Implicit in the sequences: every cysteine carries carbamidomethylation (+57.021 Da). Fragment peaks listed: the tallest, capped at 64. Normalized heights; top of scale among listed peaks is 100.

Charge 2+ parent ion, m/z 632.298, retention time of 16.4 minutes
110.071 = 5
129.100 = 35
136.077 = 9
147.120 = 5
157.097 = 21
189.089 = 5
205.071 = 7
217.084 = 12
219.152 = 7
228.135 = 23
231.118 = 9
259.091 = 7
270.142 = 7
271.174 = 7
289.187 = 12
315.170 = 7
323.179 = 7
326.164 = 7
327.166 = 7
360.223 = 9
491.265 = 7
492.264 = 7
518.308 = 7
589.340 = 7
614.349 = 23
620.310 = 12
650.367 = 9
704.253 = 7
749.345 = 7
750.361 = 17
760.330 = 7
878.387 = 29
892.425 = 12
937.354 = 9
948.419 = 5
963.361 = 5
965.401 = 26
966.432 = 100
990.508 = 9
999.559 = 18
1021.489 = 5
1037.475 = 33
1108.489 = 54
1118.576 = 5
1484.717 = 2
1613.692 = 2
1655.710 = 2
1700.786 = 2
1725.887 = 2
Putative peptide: GVAASEEEMAAAK [0.99]
Explained intensity: 25%; Backbone bonds with an ion: 8 of 12; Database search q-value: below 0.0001
Marked peaks: 129.10 a2, 157.10 b2, 228.14 b3, 271.17 y3-H2O, 289.19 y3, 360.22 y4, 491.27 y5, 620.31 y6, 749.35 y7, 878.39 y8

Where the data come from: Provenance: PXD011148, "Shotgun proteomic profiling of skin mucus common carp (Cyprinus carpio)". The material is from Cyprinus carpio. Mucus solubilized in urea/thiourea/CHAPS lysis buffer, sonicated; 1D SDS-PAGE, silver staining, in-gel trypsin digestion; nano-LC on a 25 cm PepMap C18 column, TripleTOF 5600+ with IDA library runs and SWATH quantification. Conditions of this sample: material: skin mucus; treatment: Ichthyophthirius multifiliis exposure by cohabitation; time: 1 day post-exposure; group: exposed 1 day. Peptides were generated by digestion with trypsin. MS instrument: TripleTOF 5600.